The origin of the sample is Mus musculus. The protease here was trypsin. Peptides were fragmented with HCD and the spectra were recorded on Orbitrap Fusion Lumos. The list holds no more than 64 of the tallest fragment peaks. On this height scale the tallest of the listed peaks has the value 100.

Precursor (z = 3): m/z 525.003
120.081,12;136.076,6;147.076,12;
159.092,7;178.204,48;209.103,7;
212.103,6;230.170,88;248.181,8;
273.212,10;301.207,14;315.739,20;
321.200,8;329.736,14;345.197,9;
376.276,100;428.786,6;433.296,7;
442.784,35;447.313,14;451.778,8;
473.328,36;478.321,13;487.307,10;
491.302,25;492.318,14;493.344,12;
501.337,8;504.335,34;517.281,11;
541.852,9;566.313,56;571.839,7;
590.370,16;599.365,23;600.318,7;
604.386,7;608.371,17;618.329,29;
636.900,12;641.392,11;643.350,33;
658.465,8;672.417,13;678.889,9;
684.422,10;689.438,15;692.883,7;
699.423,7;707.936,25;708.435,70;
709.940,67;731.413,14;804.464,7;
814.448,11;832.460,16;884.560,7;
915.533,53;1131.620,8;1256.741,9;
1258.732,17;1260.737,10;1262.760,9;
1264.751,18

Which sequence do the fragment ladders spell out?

In neutral form, the 3+ precursor at m/z 525.003 has a mass of 1571.987 Da.

Reading the y ions from the C-terminus, with water plus a proton (19.018) as the start:
y1 376.276: +357.258 = K(+229.16)
y2 491.302: +115.026 = D
y3 590.370: +99.068 = V
y4 689.438: +99.068 = V
y6 915.533: +226.095 = possibly E + P
Remainder from the last y ion to MH+: 657.46 = possibly A + K(+229.16), after taking off the terminal +229.16

b series, read from the N-terminus, starting from a proton (1.007):
b1 301.207: +300.200 = A with the terminal +229.16
b2 658.465: +357.258 = K(+229.16)
b4 884.560: +226.095 = possibly E + P

Sequence with mass gaps: [+229.1629]-AK[+229.1629]{226.095}VVDK[+229.1629].

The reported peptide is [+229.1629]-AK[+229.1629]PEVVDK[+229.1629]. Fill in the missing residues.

226.095 = PE (calculated 226.095)
Peptide mass: 1571.986 Da (calculated).

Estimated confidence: high, 99%
Fragment ions: 230.170 [intact tag]; 273.212 [a1+]; 301.207 [b1+]; 329.736 [b2++]; 376.276 [y1+]; 442.784 [b4++]; 491.302 [y2+]; 492.318 [b5++]; 541.852 [b6++]; 590.370 [y3+]; 599.365 [b7++]; 636.900 [y7++]; 658.465 [b2+]; 672.417 [y4-NH3+]; 689.438 [y4+]; 884.560 [b4+]; 915.533 [y6+]